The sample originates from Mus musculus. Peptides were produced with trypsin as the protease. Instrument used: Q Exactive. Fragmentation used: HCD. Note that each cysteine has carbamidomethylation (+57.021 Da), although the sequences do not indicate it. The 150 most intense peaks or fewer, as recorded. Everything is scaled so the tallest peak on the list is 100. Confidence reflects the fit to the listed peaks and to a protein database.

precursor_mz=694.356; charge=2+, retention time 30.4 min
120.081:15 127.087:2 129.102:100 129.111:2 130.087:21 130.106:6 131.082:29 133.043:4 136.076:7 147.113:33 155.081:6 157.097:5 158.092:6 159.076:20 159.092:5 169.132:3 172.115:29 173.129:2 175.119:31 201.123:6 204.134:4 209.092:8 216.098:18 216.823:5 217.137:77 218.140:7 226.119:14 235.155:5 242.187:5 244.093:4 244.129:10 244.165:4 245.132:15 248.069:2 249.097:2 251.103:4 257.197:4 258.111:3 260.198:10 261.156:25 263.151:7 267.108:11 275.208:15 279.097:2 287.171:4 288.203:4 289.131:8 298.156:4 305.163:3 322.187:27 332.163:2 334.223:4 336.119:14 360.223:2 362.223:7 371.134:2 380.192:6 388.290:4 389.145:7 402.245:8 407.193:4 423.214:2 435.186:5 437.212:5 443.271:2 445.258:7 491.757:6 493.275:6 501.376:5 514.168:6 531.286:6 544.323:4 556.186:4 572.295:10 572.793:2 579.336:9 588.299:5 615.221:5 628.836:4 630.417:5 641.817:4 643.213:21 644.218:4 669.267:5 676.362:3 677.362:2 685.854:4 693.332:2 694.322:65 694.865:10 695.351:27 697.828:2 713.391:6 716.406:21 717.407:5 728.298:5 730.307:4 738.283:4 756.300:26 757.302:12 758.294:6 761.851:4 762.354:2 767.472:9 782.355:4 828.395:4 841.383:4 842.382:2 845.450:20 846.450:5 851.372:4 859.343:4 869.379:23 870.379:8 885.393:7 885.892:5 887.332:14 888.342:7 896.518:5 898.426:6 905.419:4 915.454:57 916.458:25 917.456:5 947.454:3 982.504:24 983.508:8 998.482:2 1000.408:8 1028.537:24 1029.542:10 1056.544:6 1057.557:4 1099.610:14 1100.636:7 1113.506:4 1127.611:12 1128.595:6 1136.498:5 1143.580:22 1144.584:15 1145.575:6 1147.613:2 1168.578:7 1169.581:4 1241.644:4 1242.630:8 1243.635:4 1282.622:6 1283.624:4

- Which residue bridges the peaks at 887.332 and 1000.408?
  Delta = 113.076; match: leucine or isoleucine (L/I) (residue mass 113.084).

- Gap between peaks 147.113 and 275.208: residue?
  The interval measures 128.095 and matches lysine (K), residue mass 128.095.

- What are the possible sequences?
  MLSCEHELLKK 0.99

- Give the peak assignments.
  129.102,y1-H2O
130.087,y1-NH3
130.106,y1-H2O M+1
133.043,imm C(cam)
147.113,y1
217.137,a2
218.140,a2 M+1
245.132,b2
257.197,y2-H2O
275.208,y2
332.163,b3
380.192,int HEL
388.290,y3
493.275,int HELL
501.376,y4
514.168,int SCEH
572.295,y9++
572.793,y9++ M+1
628.836,y10++
630.417,y5
758.294,b6
767.472,y6
859.343,a7
887.332,b7
888.342,b7 M+1
896.518,y7
1000.408,b8
1056.544,y8
1113.506,b9
1143.580,y9
1144.584,y9 M+1

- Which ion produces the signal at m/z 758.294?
  What appears at m/z 758.294 is b6, namely the first 6 residues (MLSCEH), charge 1+.